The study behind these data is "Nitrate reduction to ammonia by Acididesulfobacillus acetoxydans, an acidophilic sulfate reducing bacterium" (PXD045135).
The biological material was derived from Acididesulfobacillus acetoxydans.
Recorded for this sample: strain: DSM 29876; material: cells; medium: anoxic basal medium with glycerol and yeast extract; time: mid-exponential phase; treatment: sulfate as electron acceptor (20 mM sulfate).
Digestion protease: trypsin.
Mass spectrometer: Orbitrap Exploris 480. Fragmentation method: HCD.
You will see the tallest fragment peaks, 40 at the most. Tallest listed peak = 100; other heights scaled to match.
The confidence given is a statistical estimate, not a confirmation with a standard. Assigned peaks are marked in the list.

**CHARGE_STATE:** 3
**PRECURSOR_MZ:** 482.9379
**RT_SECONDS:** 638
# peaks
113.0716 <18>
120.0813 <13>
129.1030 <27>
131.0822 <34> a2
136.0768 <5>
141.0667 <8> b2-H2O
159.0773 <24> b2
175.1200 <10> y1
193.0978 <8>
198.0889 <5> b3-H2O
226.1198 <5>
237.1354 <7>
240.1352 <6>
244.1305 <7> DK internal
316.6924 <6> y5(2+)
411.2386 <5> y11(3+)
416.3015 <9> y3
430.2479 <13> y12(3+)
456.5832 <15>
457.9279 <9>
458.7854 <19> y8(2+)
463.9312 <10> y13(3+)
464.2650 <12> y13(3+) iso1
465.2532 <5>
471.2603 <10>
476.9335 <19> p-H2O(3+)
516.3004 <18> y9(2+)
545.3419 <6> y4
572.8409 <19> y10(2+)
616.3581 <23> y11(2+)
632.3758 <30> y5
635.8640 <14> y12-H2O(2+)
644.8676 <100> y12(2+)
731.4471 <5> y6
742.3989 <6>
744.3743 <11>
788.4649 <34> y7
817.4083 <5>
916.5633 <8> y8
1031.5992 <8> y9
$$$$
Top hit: GTGSLDKGVSEKLR
Match confidence: confident
Close rivals: nothing close
Molecular formula: C60H107N19O22
Cleavages seen: 12 of 13
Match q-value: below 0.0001
Protein: Membrane af1562 transmembrane (DEACI_0571, A0A8S0WE83)
Observed mass: 1445.792 Da
Residues the ladder does not order: K12-L13